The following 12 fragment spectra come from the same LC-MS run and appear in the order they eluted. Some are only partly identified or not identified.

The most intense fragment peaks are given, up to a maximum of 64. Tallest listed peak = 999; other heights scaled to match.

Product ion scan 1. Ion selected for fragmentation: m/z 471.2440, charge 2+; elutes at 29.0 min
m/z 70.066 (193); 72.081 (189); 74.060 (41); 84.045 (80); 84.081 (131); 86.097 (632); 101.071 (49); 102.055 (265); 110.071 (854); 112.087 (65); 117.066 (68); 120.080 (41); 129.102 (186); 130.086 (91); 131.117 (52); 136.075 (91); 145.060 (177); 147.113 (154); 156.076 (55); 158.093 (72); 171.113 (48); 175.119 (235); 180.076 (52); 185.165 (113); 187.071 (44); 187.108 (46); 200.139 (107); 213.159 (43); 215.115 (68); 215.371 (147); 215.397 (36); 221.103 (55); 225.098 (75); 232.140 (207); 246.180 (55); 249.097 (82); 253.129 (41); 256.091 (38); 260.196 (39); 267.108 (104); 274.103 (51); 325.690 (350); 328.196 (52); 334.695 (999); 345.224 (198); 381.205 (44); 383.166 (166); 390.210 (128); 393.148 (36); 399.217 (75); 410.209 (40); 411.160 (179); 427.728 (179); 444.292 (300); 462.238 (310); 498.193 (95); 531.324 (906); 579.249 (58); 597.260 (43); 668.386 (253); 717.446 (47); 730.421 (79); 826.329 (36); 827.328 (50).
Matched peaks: y6²⁺ 334.695, y5 531.324, imm H 110.071, imm L/I 86.097, y6-H2O²⁺ 325.690, p-H2O²⁺ 462.238, y4 444.292, imm E 102.055, y6 668.386, y1 175.119, y2 232.140, y3 345.224, imm V 72.081, b4 411.160, y8²⁺ 427.728, b2 145.060, a4 383.166, y7-H2O²⁺ 390.210, internal VI-CO 185.165, internal EH 267.108, b5 498.193, internal EH-H2O 249.097, imm E-H2O 84.045, internal HS 225.098, y7²⁺ 399.217, y1-NH3 158.093, a2 117.066, y2-NH3 215.115, imm R-NH3 112.087, b6-H2O 579.249, y3-NH3 328.196, b3 274.103, internal IG 171.113, internal SV 187.108, internal GE 187.071, internal VI 213.159, b6 597.260, b3-H2O 256.091, b4-H2O 393.148
Candidate sequences:
1. SGEHSVIGR [high]

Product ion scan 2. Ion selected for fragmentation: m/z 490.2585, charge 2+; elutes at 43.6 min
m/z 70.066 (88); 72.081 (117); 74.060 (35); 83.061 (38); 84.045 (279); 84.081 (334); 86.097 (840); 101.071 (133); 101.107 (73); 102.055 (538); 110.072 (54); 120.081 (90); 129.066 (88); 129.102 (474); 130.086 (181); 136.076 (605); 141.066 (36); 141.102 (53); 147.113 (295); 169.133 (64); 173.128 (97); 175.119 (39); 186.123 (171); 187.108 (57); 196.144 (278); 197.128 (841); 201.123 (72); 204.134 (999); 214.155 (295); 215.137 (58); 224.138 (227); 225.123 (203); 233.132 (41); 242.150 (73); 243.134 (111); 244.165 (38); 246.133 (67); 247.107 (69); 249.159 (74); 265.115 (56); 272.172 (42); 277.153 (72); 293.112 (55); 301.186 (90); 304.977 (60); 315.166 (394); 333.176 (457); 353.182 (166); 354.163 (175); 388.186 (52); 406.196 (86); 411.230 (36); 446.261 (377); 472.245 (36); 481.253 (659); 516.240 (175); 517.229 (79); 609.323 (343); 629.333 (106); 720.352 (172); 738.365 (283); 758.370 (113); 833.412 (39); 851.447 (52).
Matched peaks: none made
Candidate sequences: unassigned

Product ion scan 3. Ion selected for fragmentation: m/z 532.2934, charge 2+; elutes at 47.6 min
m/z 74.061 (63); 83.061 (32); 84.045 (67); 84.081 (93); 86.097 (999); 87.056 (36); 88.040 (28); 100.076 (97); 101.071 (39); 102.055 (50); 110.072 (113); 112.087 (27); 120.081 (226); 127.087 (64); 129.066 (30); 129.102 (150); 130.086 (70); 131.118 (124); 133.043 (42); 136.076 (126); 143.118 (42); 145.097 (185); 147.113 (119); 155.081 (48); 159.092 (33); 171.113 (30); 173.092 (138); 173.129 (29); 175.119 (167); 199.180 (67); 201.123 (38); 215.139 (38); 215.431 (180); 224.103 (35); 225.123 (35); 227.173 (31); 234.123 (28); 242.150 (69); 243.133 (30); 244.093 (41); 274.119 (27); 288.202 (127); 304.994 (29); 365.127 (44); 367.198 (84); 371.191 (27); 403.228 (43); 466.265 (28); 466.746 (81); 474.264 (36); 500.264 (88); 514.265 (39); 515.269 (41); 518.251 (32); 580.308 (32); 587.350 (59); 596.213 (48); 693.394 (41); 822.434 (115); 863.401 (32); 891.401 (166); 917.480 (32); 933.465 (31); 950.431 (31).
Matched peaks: none made
Candidate sequences: unidentified

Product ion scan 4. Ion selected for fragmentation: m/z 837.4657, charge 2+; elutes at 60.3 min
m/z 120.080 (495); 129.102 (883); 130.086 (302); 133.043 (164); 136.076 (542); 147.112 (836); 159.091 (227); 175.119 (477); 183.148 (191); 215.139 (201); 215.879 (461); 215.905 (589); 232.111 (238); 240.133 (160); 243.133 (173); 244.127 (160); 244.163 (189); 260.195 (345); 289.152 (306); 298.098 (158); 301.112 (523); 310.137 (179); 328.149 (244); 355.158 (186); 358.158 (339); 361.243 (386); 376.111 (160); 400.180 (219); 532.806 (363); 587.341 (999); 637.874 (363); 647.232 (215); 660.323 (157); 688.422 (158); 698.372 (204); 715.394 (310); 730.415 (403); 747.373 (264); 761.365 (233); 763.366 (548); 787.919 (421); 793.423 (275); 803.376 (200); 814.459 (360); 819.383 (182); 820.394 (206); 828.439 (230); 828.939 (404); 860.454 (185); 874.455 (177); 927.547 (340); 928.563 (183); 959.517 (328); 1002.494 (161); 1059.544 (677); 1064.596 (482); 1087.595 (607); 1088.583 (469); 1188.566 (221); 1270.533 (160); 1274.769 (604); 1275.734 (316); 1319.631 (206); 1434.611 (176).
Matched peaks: y5 587.341, y1-H2O 129.102, y1 147.112, b10 1087.595, internal N(deam)GQ 301.112, y9 1064.596, y14²⁺ 787.919, p-NH3²⁺ 828.939, y13²⁺ 730.415, y3 361.243, y11²⁺ 637.874, y9²⁺ 532.806, y7 814.459, y2 260.195, y8 927.547, b9 959.517, y6 715.394, y1-NH3 130.086, b7 747.373, internal PET 328.149, b4 400.180, y6-NH3 698.372, internal TL 215.139, internal QPE 355.158, b8 860.454, internal PET-H2O 310.137, a3 244.127
Candidate sequences:
1. VN(deam)GQPLHLVQPETLK [high]

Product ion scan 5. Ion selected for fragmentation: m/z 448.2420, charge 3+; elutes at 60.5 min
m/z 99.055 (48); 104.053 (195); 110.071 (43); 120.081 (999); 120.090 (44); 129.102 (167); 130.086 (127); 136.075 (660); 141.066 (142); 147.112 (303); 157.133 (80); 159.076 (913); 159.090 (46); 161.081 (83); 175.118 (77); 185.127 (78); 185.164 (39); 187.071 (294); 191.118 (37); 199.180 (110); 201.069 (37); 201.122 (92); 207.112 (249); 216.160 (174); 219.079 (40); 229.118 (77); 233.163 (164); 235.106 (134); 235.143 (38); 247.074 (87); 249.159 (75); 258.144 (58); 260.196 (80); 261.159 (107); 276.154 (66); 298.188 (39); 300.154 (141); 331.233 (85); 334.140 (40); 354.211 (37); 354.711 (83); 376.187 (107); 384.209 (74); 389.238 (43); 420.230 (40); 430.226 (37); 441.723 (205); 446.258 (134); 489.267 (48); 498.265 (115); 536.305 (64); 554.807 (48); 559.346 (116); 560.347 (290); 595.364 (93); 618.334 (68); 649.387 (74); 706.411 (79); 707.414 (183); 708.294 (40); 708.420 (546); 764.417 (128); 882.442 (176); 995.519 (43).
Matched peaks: imm Y 136.075, a2 207.112, y8²⁺ 441.723, y8 882.442, b2 235.106, y9²⁺ 498.265, y5 595.364, y1 175.118, y7²⁺ 384.209, y9-H2O²⁺ 489.267, y10²⁺ 554.807, imm H 110.071, y9 995.519, y5²⁺ 298.188
Candidate sequences:
1. YALLN(deam)GDHGIIR [medium]

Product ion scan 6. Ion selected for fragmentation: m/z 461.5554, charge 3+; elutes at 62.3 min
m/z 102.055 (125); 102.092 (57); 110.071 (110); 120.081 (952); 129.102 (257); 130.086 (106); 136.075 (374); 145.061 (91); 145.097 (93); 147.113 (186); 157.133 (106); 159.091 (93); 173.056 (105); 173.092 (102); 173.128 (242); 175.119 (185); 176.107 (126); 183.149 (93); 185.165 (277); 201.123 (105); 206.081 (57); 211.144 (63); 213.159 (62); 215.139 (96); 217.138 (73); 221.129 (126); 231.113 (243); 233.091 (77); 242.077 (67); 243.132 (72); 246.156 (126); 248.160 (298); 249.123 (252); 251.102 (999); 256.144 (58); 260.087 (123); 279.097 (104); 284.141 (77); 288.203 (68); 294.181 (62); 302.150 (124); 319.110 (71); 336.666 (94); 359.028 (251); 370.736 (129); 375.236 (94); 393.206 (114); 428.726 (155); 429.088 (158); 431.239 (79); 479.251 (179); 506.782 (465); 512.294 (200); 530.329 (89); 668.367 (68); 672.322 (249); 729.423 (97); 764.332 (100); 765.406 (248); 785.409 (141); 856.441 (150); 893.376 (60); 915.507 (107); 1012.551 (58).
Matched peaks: imm F 120.081, a2 185.165, y1-H2O 129.102, y1 147.113, imm E 102.055, imm H 110.071, y1-NH3 130.086, y6 764.332, y3 431.239, y2 294.181, b2 213.159, y7 893.376
Candidate sequences:
1. VLEFESMDHFK at M+1 [fairly high]

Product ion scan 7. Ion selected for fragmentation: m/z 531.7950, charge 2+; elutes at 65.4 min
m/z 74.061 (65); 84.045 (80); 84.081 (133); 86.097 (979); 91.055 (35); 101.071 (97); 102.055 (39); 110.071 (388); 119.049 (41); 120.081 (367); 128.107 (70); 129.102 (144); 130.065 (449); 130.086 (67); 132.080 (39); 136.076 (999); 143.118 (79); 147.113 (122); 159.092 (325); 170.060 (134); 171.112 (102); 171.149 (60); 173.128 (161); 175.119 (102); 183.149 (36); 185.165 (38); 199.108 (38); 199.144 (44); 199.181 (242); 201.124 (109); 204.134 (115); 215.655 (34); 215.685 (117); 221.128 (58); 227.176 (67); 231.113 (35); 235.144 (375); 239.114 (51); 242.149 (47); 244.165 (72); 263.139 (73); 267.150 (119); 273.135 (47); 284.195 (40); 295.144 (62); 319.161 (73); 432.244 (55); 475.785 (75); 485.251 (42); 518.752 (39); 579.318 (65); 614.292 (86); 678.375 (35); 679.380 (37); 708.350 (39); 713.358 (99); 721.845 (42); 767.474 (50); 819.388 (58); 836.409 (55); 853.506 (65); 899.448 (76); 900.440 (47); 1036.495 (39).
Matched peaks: imm L/I 86.097, imm F 120.081, a2 199.181, y1-H2O 129.102, imm K-NH3 84.081, y1 147.113, y2 204.134, imm Q 101.071, imm E-H2O 84.045, b8-NH3 899.448, y3 319.161, y1-NH3 130.086, b2 227.176, y5 579.318, y7-NH3 819.388, y7 836.409, y4 432.244, imm E 102.055, y6 708.350
Candidate sequences:
1. LLQEFLN(deam)GK [fairly high]

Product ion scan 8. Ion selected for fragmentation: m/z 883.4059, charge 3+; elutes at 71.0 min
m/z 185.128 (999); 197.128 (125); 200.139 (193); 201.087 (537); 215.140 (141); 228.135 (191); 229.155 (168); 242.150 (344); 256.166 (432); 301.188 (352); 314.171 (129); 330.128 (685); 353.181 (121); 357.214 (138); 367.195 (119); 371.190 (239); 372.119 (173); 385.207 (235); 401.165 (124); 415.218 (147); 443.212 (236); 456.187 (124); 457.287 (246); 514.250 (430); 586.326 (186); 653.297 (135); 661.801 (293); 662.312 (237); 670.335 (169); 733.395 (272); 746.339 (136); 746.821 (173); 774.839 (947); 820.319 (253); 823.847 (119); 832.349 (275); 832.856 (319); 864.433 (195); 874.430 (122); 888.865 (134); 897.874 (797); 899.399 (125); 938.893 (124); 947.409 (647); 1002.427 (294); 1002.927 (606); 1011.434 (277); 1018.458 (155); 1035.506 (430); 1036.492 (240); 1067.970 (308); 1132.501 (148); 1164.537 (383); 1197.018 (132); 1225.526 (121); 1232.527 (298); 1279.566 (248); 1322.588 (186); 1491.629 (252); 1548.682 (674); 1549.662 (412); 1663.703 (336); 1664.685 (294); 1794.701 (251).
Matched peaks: b2 185.128, internal AEE 330.128, b3 256.166, b5 514.250, y3 301.188, y19²⁺ 1067.970, y22²⁺ 1232.527, y4 457.287, internal LAEE 443.212, b4 385.207, y18²⁺ 1018.458, y20²⁺ 1132.501, a4 357.214, y21²⁺ 1197.018, internal LAE 314.171, b4-H2O 367.195
Candidate sequences:
1. ALAEEVEVQD(me)GPNDDGEMFMRPGK [very low]
2. ALAEEVEVQDGPNDD(me)GEMFMRPGK [very low]
3. ALAEEVEVQDGPND(me)DGEMFMRPGK [very low]
4. ALAEEVE(me)VQDGPNDDGEMFMRPGK [very low]
The peaks do not settle the modification site.

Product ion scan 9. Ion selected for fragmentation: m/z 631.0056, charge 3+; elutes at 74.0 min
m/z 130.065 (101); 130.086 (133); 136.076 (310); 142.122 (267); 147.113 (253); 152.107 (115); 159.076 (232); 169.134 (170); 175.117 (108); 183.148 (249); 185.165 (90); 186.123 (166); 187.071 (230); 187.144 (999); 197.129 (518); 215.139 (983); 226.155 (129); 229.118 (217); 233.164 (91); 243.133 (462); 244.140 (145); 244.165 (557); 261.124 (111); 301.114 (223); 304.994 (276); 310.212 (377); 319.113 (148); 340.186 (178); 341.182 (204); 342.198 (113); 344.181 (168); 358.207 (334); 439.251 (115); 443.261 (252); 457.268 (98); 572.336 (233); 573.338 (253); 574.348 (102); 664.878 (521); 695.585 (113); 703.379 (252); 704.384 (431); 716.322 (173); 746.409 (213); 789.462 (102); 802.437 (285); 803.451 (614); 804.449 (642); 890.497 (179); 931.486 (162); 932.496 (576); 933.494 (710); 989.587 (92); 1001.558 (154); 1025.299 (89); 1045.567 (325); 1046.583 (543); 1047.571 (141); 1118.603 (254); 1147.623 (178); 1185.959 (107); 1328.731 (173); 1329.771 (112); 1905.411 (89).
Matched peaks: none made
Candidate sequences: unassigned

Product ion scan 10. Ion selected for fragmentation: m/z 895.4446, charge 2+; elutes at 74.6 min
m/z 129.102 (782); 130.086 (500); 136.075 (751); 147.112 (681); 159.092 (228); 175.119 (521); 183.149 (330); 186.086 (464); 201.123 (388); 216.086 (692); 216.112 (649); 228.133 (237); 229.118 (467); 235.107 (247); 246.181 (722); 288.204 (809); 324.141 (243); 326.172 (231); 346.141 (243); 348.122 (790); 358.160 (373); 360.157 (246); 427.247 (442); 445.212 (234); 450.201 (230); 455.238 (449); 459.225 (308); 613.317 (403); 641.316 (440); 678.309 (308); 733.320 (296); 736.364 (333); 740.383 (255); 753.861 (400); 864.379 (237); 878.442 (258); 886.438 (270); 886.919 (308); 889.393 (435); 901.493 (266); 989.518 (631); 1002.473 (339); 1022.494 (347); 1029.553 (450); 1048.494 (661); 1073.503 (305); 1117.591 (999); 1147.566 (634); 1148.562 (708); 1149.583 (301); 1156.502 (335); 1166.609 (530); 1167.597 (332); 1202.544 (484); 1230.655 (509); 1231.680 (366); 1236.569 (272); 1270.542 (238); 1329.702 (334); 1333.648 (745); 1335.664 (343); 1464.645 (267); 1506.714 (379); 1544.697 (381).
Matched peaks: y2 288.204, y11 1333.648, y10+i 1148.562, y9 1048.494, y10 1147.566, y1 175.119, b4 455.238, b5 641.316, a5 613.317, b6 740.383, imm W 159.092
Candidate sequences:
1. GFIHWVSSPISC(cam)EIR at M+2 [medium]

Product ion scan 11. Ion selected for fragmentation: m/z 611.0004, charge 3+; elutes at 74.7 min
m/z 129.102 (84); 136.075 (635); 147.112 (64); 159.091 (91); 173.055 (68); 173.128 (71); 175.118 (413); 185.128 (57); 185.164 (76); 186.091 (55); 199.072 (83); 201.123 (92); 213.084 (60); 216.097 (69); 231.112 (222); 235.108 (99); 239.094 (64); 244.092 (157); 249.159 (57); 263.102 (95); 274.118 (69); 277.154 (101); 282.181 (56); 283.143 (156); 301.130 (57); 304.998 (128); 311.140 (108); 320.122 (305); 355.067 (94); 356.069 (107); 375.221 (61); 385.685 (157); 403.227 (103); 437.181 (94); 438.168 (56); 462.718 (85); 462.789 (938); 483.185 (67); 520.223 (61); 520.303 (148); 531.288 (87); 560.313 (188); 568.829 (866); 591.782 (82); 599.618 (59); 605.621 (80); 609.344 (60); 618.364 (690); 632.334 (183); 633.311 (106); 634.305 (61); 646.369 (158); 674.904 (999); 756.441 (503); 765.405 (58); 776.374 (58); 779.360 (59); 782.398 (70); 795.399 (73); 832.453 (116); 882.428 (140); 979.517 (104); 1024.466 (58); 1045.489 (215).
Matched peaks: y12²⁺ 674.904, y8²⁺ 462.789, y10²⁺ 568.829, y11²⁺ 618.364, imm Y 136.075, y13²⁺ 756.441, y1 175.118, b3 320.122, b10-H2O 1045.489, y10-NH3²⁺ 560.313, internal FY-CO 283.143, y9²⁺ 520.303, internal FY 311.140, internal YL 277.154, internal DF-CO 235.108, internal DF 263.102, b2 173.055, b4 483.185, internal PN(deam) 213.084, internal YL-CO 249.159
Candidate sequences:
1. GDFYLVPN(deam)GVRPVLQR [high]

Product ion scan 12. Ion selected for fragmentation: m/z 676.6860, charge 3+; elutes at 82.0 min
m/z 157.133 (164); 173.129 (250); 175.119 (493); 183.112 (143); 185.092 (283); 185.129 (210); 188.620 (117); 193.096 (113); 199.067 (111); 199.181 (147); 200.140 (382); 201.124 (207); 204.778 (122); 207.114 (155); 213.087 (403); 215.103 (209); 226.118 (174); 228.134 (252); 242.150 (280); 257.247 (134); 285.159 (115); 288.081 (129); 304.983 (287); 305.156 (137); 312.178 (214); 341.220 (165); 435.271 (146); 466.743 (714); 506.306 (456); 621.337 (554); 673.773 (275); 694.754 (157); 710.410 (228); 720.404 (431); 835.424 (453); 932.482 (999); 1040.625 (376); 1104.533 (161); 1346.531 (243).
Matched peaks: y8 932.482, y8²⁺ 466.743, y5 621.337, y4 506.306, y7 835.424, y6 720.404, internal DP 213.087, internal DP-CO 185.092, internal IQ 242.150, b7 710.410, b2 185.129, internal VD 215.103, a2 157.133, y10 1104.533, y3 435.271, internal DGD 288.081
Candidate sequences:
1. ALIQQGVVDGDPDVDAVFR(me) [very low]
2. ALIQQGVVDGDPDVD(me)AVFR [very low]
The peaks do not settle the modification site.

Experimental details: Peptides were generated by digestion with trypsin. Mass spectrometer: Q Exactive HF-X. Fragmentation method: HCD.